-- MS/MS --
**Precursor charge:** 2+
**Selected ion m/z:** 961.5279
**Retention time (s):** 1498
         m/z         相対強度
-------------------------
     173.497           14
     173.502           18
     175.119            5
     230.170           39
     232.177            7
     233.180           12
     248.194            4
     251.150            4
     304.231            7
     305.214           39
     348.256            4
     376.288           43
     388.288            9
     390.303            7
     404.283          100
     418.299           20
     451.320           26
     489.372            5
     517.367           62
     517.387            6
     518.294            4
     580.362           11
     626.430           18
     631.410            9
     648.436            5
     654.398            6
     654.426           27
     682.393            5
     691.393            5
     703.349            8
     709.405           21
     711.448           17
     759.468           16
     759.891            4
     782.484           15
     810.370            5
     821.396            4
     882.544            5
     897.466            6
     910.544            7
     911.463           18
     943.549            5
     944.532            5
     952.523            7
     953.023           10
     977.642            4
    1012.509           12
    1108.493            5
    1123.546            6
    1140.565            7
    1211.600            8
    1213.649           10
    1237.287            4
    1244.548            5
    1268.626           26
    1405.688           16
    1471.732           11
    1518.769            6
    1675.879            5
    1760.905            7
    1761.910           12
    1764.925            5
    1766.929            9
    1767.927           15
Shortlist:
1. [TMTpro]-VLHGAQTSDEEK[TMTpro] | high
Mods: a TMTpro tag on the N-terminus and a TMTpro tag on K12
Elemental formula: C70[13C]14H138N18[15N]4O28
Precursor error: +0.5 ppm
Cleavages seen: 10 of 11
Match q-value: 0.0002
Neutral mass: 1921.041 Da
Order not fixed by the main ion series: S8-D9
Matched peaks: internal LH = 251.150, whole tag = 305.214, a1 = 376.288, b1 = 404.283, y1 = 451.320, a2 = 489.372, b2 = 517.367, y2 = 580.362, a3 = 626.430, b3 = 654.426, y3-H2O = 691.393, y10^2+ = 703.349, y3 = 709.405, b4 = 711.448, y11^2+ = 759.891, b5 = 782.484, a6 = 882.544, b6 = 910.544, y5 = 911.463, parent-H2O^2+ = 952.523, parent-H2O^2+ isotope = 953.023, y6 = 1012.509, y7-NH3 = 1123.546, y7 = 1140.565, y8 = 1211.600, b9 = 1213.649, y9 = 1268.626, y10 = 1405.688, b11 = 1471.732, y11 = 1518.769

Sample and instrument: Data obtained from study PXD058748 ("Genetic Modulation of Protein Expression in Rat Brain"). Organism(s): Rattus norvegicus. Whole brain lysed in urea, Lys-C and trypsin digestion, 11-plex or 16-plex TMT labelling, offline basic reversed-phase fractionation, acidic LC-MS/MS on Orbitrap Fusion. Sample conditions: material: whole brain. The proteins were cleaved with trypsin. The instrument was Orbitrap Fusion, and the fragmentation method was HCD.